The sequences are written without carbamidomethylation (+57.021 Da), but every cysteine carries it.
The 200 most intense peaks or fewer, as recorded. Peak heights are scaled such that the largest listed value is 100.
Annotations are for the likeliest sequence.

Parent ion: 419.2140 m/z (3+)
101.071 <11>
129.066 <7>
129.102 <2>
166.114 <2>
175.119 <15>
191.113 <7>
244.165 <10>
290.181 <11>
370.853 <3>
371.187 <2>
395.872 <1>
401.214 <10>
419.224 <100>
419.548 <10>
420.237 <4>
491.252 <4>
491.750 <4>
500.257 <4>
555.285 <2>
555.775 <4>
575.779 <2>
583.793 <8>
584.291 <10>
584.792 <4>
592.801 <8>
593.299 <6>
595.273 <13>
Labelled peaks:
175.12  y1
166.11  y2²⁺
500.26  y7²⁺
592.80  y9²⁺
129.07  b2
491.25  y7-H2O²⁺
555.29  y8-H2O²⁺
555.78  y8-NH3²⁺
583.79  y9-H2O²⁺
584.29  y9-NH3²⁺
101.07  a2
491.75  y7-H2O²⁺ isotope
584.79  y9-NH3²⁺ isotope
593.30  y9²⁺ isotope
First choice: AGQYAYRDRR
How sure: 99%
PTMs: none | Calculated monoisotopic mass: 1254.6218 Da | Mass error: -1.3 ppm | Matched intensity: 34% | Bond coverage: 5 of 9 | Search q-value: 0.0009 | Protein: Large ribosomal subunit protein bL20 (rplT, Q88K24) | Position in protein: 42-51 | Organism: Pseudomonas putida | Order not shown by the fragments: Y4-D8

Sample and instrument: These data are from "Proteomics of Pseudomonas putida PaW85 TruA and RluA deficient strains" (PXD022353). Sample organism: Pseudomonas putida KT2440. Conditions of this sample: strain: PaW85 (KT2440 isogenic); material: whole cells; genotype: wild type; medium: M9 glucose + casamino acids; time: mid-log phase. The peptides result from digestion with trypsin. Instrument = LTQ Orbitrap XL.